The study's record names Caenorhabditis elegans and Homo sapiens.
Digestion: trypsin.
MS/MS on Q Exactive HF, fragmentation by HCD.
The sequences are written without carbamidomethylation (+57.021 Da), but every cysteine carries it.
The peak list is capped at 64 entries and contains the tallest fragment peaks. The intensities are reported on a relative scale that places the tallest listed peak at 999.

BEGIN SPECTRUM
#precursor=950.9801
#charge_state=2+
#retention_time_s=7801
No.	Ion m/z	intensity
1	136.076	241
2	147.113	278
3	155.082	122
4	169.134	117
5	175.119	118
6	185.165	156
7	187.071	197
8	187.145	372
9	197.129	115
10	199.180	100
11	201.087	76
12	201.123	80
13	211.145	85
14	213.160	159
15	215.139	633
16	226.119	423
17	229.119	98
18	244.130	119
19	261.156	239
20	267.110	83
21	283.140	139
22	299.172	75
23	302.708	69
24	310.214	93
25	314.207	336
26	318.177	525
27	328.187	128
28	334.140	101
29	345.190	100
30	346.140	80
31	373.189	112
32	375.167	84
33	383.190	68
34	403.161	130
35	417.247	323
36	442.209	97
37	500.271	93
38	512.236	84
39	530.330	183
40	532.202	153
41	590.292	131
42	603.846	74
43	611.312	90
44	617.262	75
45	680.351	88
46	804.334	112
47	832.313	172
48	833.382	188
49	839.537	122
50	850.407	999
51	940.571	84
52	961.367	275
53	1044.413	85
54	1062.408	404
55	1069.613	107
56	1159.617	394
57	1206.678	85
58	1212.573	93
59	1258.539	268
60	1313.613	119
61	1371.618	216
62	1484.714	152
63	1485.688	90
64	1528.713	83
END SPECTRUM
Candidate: (-17.03)-QSFGEYHETPVILVGNK
Probability: 0.99
Formula: C87H129N21O27 | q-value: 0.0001
Fragment assignments: [(136.076, "imm. Y"), (147.113, "y1+"), (244.130, "y2-NH3+"), (261.156, "y2+"), (310.214, "int PVI"), (318.177, "y3+"), (334.140, "int FGE"), (346.140, "b3+"), (375.167, "a4+"), (403.161, "b4+"), (417.247, "y4+"), (530.330, "y5+"), (532.202, "b5+"), (603.846, "y11++"), (804.334, "a7+"), (832.313, "b7+"), (839.537, "y8+"), (940.571, "y9+"), (961.367, "b8+"), (1044.413, "b9-H2O+"), (1062.408, "b9+"), (1069.613, "y10+"), (1206.678, "y11+"), (1258.539, "b11+"), (1371.618, "b12+"), (1484.714, "b13+")]